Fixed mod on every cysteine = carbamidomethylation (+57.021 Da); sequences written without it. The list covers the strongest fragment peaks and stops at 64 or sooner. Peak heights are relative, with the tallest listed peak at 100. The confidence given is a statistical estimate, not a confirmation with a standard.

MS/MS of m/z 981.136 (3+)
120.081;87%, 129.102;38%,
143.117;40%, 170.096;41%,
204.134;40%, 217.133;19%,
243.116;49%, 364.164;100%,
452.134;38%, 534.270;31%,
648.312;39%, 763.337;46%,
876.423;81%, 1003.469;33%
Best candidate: VADSSPFAVELLLSDDCFVLDNGLCGK, 0.90
Theoretical neutral mass: 2940.3885 Da
Share of listed intensity explained: 78%
Bonds covered: 7 of 26
Protein match: Macrophage-capping protein (CAPG, A0A3Q2H7R9)
Protein's organism: Equus caballus
Residues whose order the peaks leave open: V1-E10, L11-V19, G23-L24, G26-K27
Fragment ions: 120.081: imm F | 129.102: y1-18 | 143.117: a2 | 204.134: y2 | 364.164: y3 | 534.270: y5 | 648.312: y6 | 763.337: y7 | 876.423: y8 | 1003.469: b10

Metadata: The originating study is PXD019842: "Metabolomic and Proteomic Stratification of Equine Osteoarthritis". The sample comes from Equus caballus. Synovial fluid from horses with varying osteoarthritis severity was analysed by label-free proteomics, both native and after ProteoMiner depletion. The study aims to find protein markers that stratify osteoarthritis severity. Recorded for this sample: material: synovial fluid; extract: ProteoMiner depleted. Protein digestion was performed with trypsin. Measured on Q Exactive.